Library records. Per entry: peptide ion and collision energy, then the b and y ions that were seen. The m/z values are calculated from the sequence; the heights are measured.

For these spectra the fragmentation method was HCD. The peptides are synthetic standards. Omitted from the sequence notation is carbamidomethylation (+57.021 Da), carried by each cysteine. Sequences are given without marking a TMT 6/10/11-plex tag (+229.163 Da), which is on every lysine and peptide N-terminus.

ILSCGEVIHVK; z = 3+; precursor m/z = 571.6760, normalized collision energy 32
306.705 909 y3²⁺
343.254 170 b1
363.247 240 y4²⁺
376.276 999 y1
412.781 80 y5²⁺
456.338 90 b2
475.344 919 y2
543.370 130 b3
612.403 879 y3
619.842 370 b9²⁺
629.345 50 y9²⁺
669.376 120 b10²⁺
685.887 90 y10²⁺
703.401 140 b4
725.487 260 y4
760.422 140 b5
824.556 30 y5
889.465 749 b6
988.534 699 b7
1101.618 420 b8

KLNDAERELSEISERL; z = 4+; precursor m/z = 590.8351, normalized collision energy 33
465.295 999 b4²⁺
565.335 333 b6²⁺
581.993 666 b11³⁺
716.376 666 y12²⁺

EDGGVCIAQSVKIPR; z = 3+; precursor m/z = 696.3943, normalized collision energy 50
175.119 300 y1
272.172 280 y2
359.213 200 b1
385.256 60 y3
474.240 400 b2
531.261 220 b3
588.283 999 b4
687.351 460 b5
742.514 40 y4
841.582 20 y5
847.382 270 b6
928.614 50 y6
960.466 60 b7
1031.503 50 b8
1056.673 30 y7
1127.710 60 y8
1159.562 20 b9
1240.794 20 y9
1400.824 10 y10

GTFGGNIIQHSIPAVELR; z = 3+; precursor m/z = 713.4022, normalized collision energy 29
175.119 90 y1
288.203 270 y2
388.239 20 b2
417.246 30 y3
511.293 210 y9²⁺
535.308 70 b3
575.322 50 y10²⁺
587.351 20 y5
592.329 40 b4
627.843 180 b10²⁺
631.864 50 y11²⁺
649.351 120 b5
671.359 360 b11²⁺
684.404 999 y6
688.406 20 y12²⁺
727.901 130 b12²⁺
763.394 799 b6
797.488 280 y7
811.946 30 b14²⁺
876.478 709 b7
884.520 679 y8
926.002 80 b16²⁺
926.507 90 y17²⁺
982.544 30 b17²⁺
989.562 440 b8
1021.579 619 y9
1117.620 420 b9
1149.637 360 y10
1262.722 70 y11

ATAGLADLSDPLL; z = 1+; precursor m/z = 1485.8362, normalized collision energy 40
245.186 30 y2
301.207 569 b1
342.239 30 y3
402.255 549 b2
473.292 390 b3
530.314 999 b4
643.398 350 b5
714.435 150 b6
829.462 569 b7
942.546 30 b8
1144.605 20 b10

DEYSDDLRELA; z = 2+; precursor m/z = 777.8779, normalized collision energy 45
203.139 80 y2
332.182 20 y3
345.197 839 b1
474.240 709 b2
488.283 130 y4
601.367 999 y5
612.291 50 b8²⁺
637.303 300 b3
716.394 160 y6
724.335 130 b4
839.362 320 b5
918.453 30 y8
954.389 699 b6
1067.473 50 b7
1081.516 30 y9
1210.559 30 y10

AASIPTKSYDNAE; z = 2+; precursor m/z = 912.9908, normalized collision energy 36
301.207 320 b1
372.244 410 b2
459.276 999 b3
564.363 130 b7²⁺
572.361 529 b4
607.879 140 b8²⁺
689.411 60 b9²⁺
746.924 589 b10²⁺
803.946 260 b11²⁺
839.464 100 b12²⁺
1055.521 60 y7
1253.621 509 y9
1453.737 50 y11
1524.774 50 y12

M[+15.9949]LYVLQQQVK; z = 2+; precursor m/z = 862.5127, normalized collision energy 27
376.276 999 y1
377.206 500 b1
475.344 500 y2
490.290 250 b2
603.403 250 y3
653.353 250 b3
731.461 500 y4
752.421 500 b4
859.520 500 y5
865.505 250 b5
972.604 500 y6
1071.672 250 y7

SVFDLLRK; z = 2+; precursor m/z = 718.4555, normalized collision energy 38
317.202 739 b1
376.276 799 y1
379.776 669 y4²⁺
416.271 310 b2
437.290 40 y5²⁺
510.824 40 y6²⁺
530.821 160 b7²⁺
532.377 80 y2
560.358 100 y7²⁺
563.339 140 b3
645.461 50 y3
678.366 999 b4
758.545 759 y4
791.450 200 b5
873.572 80 y5
904.534 120 b6
1020.640 160 y6
1060.635 100 b7
1119.709 60 y7

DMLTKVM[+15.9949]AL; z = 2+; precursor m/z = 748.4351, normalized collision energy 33
203.139 20 y2
345.197 519 b1
350.174 60 y3
449.243 20 y4
476.238 270 b2
510.820 40 y7²⁺
524.317 599 b5²⁺
573.852 999 b6²⁺
589.322 290 b3
647.369 669 b7²⁺
682.888 589 b8²⁺
690.369 160 b4
806.501 70 y5
907.548 120 y6
1020.632 60 y7
1047.627 40 b5
1146.696 60 b6
1151.673 90 y8

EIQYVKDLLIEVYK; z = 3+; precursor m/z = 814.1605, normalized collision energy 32
376.276 333 y1
539.339 333 y2
667.890 999 b7²⁺
724.432 666 b8²⁺
767.450 666 y4
780.974 999 b9²⁺
837.516 666 b10²⁺
880.534 666 y5
902.037 666 b11²⁺
951.571 333 b12²⁺
1106.702 666 y7

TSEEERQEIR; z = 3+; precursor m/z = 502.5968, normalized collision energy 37
175.119 639 y1
288.203 999 y2
331.218 90 b1
351.206 230 y5²⁺
415.728 839 y6²⁺
417.246 160 y3
418.250 230 b2
480.249 170 y7²⁺
481.243 230 b6²⁺
544.770 50 y8²⁺
545.304 310 y4
547.292 490 b3
588.286 80 y9²⁺
609.794 979 b8²⁺
666.336 180 b9²⁺
676.335 809 b4
805.378 150 b5

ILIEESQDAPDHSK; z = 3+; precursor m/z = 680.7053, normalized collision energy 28
300.687 290 y3²⁺
343.254 120 b1
358.200 50 y4²⁺
376.276 110 y1
406.727 879 y5²⁺
442.245 999 y6²⁺
456.338 100 b2
463.308 310 y2
499.759 110 y7²⁺
563.788 20 y8²⁺
569.422 180 b3
600.367 140 y3
607.304 100 y9²⁺
671.825 30 y10²⁺
698.465 190 b4
715.394 110 y4
736.347 50 y11²⁺
789.404 80 b12²⁺
792.889 60 y12²⁺
812.446 450 y5
827.508 230 b5
832.920 30 b13²⁺
849.431 80 y13²⁺
883.484 30 y6
914.540 90 b6
998.510 40 y7
1042.598 40 b7
1157.625 330 b8
1228.662 220 b9
1440.742 30 b11

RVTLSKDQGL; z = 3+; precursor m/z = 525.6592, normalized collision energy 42
132.102 642 y1
189.123 500 y2
193.639 571 b1²⁺
243.174 71 b2²⁺
293.697 214 b3²⁺
350.239 143 b4²⁺
386.271 285 b1
393.755 143 b5²⁺
572.384 214 b6²⁺
586.387 143 b3
629.898 999 b7²⁺
693.927 143 b8²⁺
699.471 71 b4
722.438 143 b9²⁺
786.503 214 b5
789.467 71 y5
876.499 285 y6
989.583 71 y7
1090.631 71 y8
1189.699 71 y9